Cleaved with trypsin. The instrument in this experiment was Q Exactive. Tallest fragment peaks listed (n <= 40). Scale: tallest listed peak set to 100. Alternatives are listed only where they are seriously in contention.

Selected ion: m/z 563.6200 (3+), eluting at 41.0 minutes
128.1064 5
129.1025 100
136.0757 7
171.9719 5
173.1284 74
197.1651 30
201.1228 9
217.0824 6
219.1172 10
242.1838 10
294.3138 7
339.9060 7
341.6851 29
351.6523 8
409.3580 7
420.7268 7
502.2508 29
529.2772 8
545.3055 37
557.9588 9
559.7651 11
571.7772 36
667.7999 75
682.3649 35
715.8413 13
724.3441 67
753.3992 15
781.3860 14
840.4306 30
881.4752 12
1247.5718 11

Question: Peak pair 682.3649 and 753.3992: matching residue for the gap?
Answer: With a residue mass of 71.0371, alanine (A) matches the gap of 71.0343.

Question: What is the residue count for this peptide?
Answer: It contains 14 residues.

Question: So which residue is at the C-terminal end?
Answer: R = arginine.

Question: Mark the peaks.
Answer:
545.31: y4
682.36: y5
341.69: y5 2+
753.40: y6
840.43: y7
502.25: y8 2+
559.77: y9 2+
1247.57: y10
667.80: y11 2+
724.34: y12 2+
242.18: b2
715.84: y12-NH3 2+
173.13: internal LS-CO
201.12: internal LS
217.08: internal SE
136.08: imm(Y)

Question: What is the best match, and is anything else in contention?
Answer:
* KILSEDYSAHQIER [fairly high]

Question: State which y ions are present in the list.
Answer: y4, y5, y6, y7, y8, y9, y10, y11 and y12.

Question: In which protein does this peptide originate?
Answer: Vitellogenin-1 (vit-1, P55155), residues 1390 to 1403.

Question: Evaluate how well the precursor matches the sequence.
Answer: m/z calculated: 563.6249. Resulting error: -8.7 ppm.

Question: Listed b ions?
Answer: b2.